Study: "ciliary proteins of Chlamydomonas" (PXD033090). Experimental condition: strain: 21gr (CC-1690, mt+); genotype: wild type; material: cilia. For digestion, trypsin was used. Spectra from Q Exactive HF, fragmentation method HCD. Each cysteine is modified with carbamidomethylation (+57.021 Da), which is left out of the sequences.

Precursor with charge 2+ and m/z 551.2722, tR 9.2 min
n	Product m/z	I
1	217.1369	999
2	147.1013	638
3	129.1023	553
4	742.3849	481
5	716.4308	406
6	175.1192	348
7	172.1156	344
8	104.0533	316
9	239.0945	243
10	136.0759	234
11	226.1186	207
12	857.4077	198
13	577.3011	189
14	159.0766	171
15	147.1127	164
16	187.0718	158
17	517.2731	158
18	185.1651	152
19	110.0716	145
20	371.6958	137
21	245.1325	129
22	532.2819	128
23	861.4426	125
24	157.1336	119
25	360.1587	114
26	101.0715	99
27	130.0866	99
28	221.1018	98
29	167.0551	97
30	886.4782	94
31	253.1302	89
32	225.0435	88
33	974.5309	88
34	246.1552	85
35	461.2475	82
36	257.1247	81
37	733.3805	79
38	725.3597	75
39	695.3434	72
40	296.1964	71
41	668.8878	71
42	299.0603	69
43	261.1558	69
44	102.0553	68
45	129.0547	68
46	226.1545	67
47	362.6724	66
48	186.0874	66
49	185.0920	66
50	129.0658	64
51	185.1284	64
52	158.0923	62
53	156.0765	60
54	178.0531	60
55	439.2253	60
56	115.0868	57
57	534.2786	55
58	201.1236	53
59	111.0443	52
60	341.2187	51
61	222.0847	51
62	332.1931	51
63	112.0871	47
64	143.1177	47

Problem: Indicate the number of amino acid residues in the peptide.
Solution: 10 amino acid residues.

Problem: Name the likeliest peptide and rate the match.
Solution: MIDPQGQANK (99%)

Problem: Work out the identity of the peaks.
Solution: 101.0715 is Imm-Q, 104.0533 is Imm-M, 129.1023 is y1-H2O, 130.0866 is y1-NH3, 147.1127 is y1, 217.1369 is a2, 245.1325 is b2, 257.1247 is internal-GQA, 261.1558 is y2, 332.1931 is y3, 360.1587 is b3, 371.6958 is y7^2+, 517.2731 is y5, 725.3597 is y7-NH3, 742.3849 is y7, 857.4077 is y8

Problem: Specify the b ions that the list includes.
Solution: b2 and b3.